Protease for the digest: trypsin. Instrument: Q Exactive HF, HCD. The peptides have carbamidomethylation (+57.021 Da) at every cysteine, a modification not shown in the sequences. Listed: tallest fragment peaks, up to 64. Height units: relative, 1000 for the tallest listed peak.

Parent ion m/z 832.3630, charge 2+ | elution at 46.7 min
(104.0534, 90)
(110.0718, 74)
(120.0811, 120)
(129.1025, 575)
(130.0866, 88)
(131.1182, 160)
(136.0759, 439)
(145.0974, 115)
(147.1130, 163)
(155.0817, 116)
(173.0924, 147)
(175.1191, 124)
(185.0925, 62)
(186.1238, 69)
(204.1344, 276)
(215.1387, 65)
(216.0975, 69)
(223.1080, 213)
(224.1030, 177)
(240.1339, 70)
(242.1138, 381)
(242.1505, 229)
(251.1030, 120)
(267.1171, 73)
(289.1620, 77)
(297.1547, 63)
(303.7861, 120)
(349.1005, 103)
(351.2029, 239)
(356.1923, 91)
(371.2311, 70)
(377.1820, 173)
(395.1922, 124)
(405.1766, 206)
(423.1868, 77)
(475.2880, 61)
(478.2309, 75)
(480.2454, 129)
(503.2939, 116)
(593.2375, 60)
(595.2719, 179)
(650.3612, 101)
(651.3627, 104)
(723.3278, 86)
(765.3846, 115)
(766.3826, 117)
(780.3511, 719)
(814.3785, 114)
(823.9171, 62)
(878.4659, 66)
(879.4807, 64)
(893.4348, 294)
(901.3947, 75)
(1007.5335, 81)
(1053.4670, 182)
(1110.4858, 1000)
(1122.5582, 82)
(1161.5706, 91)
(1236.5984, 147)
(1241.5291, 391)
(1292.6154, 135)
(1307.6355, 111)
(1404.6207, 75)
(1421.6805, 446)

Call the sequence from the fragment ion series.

Precursor m/z 832.3630, charge 2+, neutral mass 1662.711 Da.

Here is the y series, read from the C-terminus and starting from water plus a proton (19.018):
y1 147.1130: +128.0952 = K
y2 204.1344: +57.0214 = G
y3 351.2029: +147.0685 = F
y4 480.2454: +129.0425 = E
y5 595.2719: +115.0265 = D
y6 723.3278: +128.0559 = Q
y7 780.3511: +57.0233 = G
y8 893.4348: +113.0837 = L/I
y9 1053.4670: +160.0322 = C(+57.02)
y10 1110.4858: +57.0188 = G
y11 1241.5291: +131.0433 = M
The gap from the last y ion to the whole peptide (MH+) is 422.19, which corresponds to a gap, left open

b ions: N-terminus first, starting mass one proton (1.007):
b2 173.0924: +172.0851 = a gap that may be A + T (this step gives no order)
b4 423.1868: +250.0944 = a gap that may be S + Y (this step gives no order)

Partial sequence: <gap 172.0851><gap 250.0944>MGCLGQDEFGK. L stands for leucine or isoleucine, which have the same mass.

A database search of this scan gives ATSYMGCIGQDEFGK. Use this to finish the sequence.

172.0851 = AT (calculated 172.085)
250.0944 = SY (calculated 250.095)
The peptide's calculated mass is 1662.702 Da.

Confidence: confident, 99%
Peaks accounted for: 104.0534 is imm. M | 120.0811 is imm. F | 129.1025 is y1-H2O+ | 130.0866 is y1-NH3+ | 136.0759 is imm. Y | 145.0974 is a2+ | 147.1130 is y1+ | 155.0817 is b2-H2O+ | 173.0924 is b2+ | 186.1238 is y2-H2O+ | 204.1344 is y2+ | 223.1080 is internal-SY-CO | 242.1138 is b3-H2O+ | 251.1030 is internal-SY | 349.1005 is internal-MGC | 351.2029 is y3+ | 395.1922 is a4+ | 405.1766 is b4-H2O+ | 423.1868 is b4+ | 480.2454 is y4+ | 593.2375 is b6-H2O+ | 595.2719 is y5+ | 723.3278 is y6+ | 780.3511 is y7+ | 893.4348 is y8+ | 1053.4670 is y9+ | 1110.4858 is y10+ | 1241.5291 is y11+